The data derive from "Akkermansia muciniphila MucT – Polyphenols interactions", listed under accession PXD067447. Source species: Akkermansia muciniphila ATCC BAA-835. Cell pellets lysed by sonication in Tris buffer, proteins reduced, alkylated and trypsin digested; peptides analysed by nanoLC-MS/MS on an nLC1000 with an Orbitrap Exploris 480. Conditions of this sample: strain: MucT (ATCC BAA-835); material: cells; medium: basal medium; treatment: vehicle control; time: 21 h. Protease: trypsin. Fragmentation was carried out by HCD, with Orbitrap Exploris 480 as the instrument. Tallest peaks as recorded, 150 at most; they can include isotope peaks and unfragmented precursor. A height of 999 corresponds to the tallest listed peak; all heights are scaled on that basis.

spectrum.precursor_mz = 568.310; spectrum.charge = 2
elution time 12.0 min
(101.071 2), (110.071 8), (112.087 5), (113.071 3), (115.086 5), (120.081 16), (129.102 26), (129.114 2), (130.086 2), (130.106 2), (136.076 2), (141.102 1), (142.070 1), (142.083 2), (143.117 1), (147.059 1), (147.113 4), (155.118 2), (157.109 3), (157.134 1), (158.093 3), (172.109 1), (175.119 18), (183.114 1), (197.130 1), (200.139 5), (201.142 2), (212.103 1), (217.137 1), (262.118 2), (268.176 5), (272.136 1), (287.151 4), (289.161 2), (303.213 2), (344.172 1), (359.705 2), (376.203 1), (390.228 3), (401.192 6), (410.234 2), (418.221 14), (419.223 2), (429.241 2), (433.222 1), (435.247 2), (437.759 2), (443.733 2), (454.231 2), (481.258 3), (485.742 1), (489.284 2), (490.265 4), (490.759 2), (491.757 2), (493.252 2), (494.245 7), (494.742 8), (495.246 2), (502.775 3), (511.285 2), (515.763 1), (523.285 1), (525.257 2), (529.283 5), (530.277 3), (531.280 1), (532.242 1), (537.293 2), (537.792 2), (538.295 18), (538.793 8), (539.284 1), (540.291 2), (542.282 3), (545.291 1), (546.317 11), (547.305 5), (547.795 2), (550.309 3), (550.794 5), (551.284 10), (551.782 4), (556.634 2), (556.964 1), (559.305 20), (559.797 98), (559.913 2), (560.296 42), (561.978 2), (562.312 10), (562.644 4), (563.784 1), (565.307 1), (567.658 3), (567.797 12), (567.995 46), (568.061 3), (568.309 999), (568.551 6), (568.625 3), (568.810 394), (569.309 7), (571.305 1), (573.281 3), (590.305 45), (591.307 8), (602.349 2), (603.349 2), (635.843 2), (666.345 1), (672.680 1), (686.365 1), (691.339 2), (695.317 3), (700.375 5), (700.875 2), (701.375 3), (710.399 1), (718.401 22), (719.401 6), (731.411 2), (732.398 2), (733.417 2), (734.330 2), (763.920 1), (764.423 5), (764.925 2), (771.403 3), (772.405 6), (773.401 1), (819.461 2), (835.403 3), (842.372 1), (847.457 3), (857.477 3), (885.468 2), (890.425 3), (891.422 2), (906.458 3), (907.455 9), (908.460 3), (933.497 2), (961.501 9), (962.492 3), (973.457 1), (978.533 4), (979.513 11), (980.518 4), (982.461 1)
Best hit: GGFRKPGFGGR
Confidence: confident
Share of listed intensity explained: 81% | Bond coverage: 7 of 10 | Taxon: Akkermansia muciniphila | Precursor neutral mass: 1134.605 Da | Specificity: one end was not made by the enzyme
Explained peaks: 112.087: immonium R-NH3, 120.081: immonium F, 129.114: immonium R, 157.109: y1-H2O, 158.093: y1-NH3, 175.119: y1, 262.118: b3, 272.136: y3-NH3, 289.161: y3, 359.705: y7^2, 390.228: a4, 401.192: b4-NH3, 418.221: b4, 419.223: b4 iso1, 429.241: y8-NH3^2, 437.759: y8^2, 443.733: b9-H2O^2, 481.258: b10^2, 493.252: y5, 502.775: y9-NH3^2, 511.285: y9^2, 529.283: b5-NH3, 546.317: b5, 559.305: p-H2O^2, 559.797: p-NH3^2, 560.296: p-NH3^2 iso1, 568.309: p^2, 568.810: p^2 iso1, 569.309: p^2 iso2, 573.281: y6-NH3, 590.305: y6, 591.307: y6 iso1, 718.401: y7, 719.401: y7 iso1, 819.461: a8, 847.457: b8, 857.477: y8-NH3, 961.501: b10